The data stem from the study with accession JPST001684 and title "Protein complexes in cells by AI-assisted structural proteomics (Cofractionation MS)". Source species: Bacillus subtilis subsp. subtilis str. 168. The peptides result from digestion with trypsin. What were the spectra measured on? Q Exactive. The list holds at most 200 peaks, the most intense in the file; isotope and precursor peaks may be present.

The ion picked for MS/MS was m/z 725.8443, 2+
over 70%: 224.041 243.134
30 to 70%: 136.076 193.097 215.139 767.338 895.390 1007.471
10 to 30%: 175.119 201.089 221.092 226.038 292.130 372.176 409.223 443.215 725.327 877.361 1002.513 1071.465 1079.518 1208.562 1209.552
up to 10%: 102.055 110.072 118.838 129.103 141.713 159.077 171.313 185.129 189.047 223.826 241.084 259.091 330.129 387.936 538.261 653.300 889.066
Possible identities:
#1 LEEALQNDEYAR | 99%
Chemical formula: C61H95N17O24
Calculated mass: 1449.6736 Da
Precursor error: +0.3 ppm
Matched intensity: 53%
Bond coverage: 9 of 11
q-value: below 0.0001
Organism: Bacillus subtilis
Stretches of unproven order: L1-E2, Y10-A11
Identified fragments: y1 = 175.119, y3 = 409.223, y4 = 538.261, y5 = 653.300, y6 = 767.338, y7 = 895.390, y9 = 1079.518, y10 = 1208.562, b2 = 243.134, b3 = 372.176, b4 = 443.215, a2 = 215.139, internal AL = 185.129, internal EA = 201.089, internal EE-H2O = 241.084, internal EE = 259.091, internal EEA = 330.129, immonium E = 102.055, immonium Y = 136.076